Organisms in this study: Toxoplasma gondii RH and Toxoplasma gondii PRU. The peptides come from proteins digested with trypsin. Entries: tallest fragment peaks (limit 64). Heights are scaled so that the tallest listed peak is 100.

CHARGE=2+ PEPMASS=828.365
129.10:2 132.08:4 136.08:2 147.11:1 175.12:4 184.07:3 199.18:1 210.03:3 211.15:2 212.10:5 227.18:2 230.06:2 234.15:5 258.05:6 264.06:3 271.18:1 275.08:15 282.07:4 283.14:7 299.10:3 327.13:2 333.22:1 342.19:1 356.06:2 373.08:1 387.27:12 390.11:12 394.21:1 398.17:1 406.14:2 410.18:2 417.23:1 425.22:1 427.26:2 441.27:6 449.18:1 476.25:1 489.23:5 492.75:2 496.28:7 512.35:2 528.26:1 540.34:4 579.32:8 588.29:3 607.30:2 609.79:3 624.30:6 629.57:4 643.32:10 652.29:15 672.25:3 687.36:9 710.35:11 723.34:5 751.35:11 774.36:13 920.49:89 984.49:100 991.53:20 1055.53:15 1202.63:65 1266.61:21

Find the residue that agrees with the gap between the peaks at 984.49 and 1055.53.
The two peaks differ by 71.04; this matches alanine (A), residue mass 71.04.

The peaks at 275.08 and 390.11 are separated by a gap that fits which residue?
The residue mass of aspartate (D) is 115.03, which matches the gap of 115.03.

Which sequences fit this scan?
NC[+57.0215]DPNAPLMM[+15.9949]YVSK 0.95

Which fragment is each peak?
129.10 = y1-H2O, 136.08 = Imm-Y, 147.11 = y1, 234.15 = y2, 258.05 = b2-NH3, 275.08 = b2, 283.14 = internal PNA, 327.13 = internal DPN, 333.22 = y3, 342.19 = internal PLM, 373.08 = b3-NH3, 390.11 = b3, 398.17 = internal DPNA, 410.18 = internal M[+15.9949]YV, 492.75 = y8^2, 496.28 = y4, 528.26 = y9^2, 643.32 = y5, 652.29 = internal PLMM[+15.9949]Y, 672.25 = b6, 710.35 = y6-CH4SO, 751.35 = internal PLMM[+15.9949]YV, 774.36 = y6, 920.49 = y8-CH4SO, 984.49 = y8, 991.53 = y9-CH4SO, 1055.53 = y9, 1202.63 = y11-CH4SO, 1266.61 = y11

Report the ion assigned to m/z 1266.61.
For m/z 1266.61, the assignment is y11: the last 11 residues (PNAPLMMYVSK), charge 1+.

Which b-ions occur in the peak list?
b2, b3 and b6.

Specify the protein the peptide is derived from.
Elongation factor 2, putative (BN1205_043820, B6KID3, Toxoplasma gondii), residues 361 to 374.